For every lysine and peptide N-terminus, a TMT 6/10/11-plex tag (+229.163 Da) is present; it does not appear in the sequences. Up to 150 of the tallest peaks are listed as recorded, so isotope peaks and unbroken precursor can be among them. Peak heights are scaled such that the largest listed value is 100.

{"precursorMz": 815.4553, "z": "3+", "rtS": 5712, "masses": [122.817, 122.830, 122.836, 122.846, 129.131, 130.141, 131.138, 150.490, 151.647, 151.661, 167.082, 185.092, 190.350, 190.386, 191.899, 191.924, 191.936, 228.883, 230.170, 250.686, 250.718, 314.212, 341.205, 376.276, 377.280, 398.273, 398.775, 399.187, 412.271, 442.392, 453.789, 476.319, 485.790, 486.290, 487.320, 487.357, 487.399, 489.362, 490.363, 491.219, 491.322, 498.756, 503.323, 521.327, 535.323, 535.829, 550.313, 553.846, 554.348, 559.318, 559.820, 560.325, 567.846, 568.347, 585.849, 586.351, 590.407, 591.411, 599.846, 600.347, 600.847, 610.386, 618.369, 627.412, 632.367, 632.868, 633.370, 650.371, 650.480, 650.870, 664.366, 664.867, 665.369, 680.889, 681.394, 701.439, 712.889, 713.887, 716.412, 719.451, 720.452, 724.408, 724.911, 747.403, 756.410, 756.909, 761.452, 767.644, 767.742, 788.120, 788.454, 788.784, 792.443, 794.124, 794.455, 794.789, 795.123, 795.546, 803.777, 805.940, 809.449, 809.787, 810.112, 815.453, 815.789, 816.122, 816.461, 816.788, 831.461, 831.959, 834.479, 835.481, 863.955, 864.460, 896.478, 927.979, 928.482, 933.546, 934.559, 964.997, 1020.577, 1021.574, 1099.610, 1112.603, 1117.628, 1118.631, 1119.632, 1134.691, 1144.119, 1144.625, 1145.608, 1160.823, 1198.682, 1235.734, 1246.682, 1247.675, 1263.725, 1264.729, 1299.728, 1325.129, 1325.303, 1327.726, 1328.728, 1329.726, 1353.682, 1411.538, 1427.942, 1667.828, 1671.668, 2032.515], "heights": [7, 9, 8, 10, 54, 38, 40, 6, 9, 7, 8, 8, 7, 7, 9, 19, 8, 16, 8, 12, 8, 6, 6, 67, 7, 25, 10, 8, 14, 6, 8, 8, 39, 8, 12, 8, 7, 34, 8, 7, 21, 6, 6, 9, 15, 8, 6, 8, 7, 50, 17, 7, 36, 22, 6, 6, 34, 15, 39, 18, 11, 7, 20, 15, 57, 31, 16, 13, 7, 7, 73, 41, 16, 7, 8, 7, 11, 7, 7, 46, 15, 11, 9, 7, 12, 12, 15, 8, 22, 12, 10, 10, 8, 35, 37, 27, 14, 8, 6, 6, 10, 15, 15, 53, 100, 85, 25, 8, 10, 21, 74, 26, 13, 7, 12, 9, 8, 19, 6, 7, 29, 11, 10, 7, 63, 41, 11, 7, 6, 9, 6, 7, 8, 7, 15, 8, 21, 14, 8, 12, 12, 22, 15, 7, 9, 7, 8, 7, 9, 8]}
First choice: RLQPVM(ox)VEEPSVDETIK - firm, 99%
Elemental formula: C101[13C]8H184N24[15N]2O34S; Mass error: +1.7 ppm; Matched intensity: 66%; Cleavages seen: 13 of 16; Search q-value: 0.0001; Observed mass: 2443.344 Da
Explained peaks:
tag reporter: 129.13
tag reporter: 130.14
tag reporter: 131.14
int. PS-H2O: 167.08
int. PS: 185.09
whole tag: 230.17
b3++: 314.21
y1+: 376.28
y1+ M+1: 377.28
int. PSVD: 399.19
b5++: 412.27
b6++: 485.79
b6++ M+1: 486.29
y2+: 489.36
y2+ M+1: 490.36
b7++: 535.32
b7++ M+1: 535.83
y8-H2O++: 550.31
y8++: 559.32
y8++ M+1: 559.82
y8++ M+2: 560.33
y3+: 590.41
y3+ M+1: 591.41
b8++: 599.85
b8++ M+1: 600.35
b8++ M+2: 600.85
b3-NH3+: 610.39
b3+: 627.41
b9++: 664.37
b9++ M+1: 664.87
b9++ M+2: 665.37
y4-H2O+: 701.44
b10++: 712.89
y4+: 719.45
y4+ M+1: 720.45
b11-H2O++: 747.40
b11++: 756.41
b11++ M+1: 756.91
precursor-CH4SO+++: 794.12
precursor-CH4SO+++ M+1: 794.46
precursor-CH4SO+++ M+2: 794.79
precursor-CH4SO+++ M+3: 795.12
b12++: 805.94
precursor-H2O+++: 809.45
precursor-H2O+++ M+1: 809.79
precursor+++: 815.45
precursor+++ M+1: 815.79
precursor+++ M+2: 816.12
precursor+++ M+3: 816.46
y5+: 834.48
y5+ M+1: 835.48
b14++: 927.98
b14++ M+1: 928.48
y6+: 933.55
y15-NH3++: 965.00
y7+: 1020.58
y7+ M+1: 1021.57
y8-H2O+: 1099.61
y8+: 1117.63
y8+ M+1: 1118.63
y8+ M+2: 1119.63
b8-CH4SO+: 1134.69
b8+: 1198.68
y9+: 1246.68
y9+ M+1: 1247.68
b9-CH4SO+: 1263.73
b9-CH4SO+ M+1: 1264.73
a9+: 1299.73
b9+: 1327.73
b9+ M+1: 1328.73
b9+ M+2: 1329.73

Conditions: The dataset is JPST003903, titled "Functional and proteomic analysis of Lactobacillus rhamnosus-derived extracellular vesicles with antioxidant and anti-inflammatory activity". Sampled organism(s): Lacticaseibacillus rhamnosus. Sample details: strain: BS-Pro-8 (KCTC 15876BP); material: bacterial vesicles (extracellular vesicles and cell-derived vesicles, pooled); method: TMT 6-plex, nano-LC C18, Orbitrap Exploris 480; tmt channels: extracellular vesicles and cell-derived vesicles. Peptides were generated by digestion with trypsin. How were the ions fragmented? By HCD.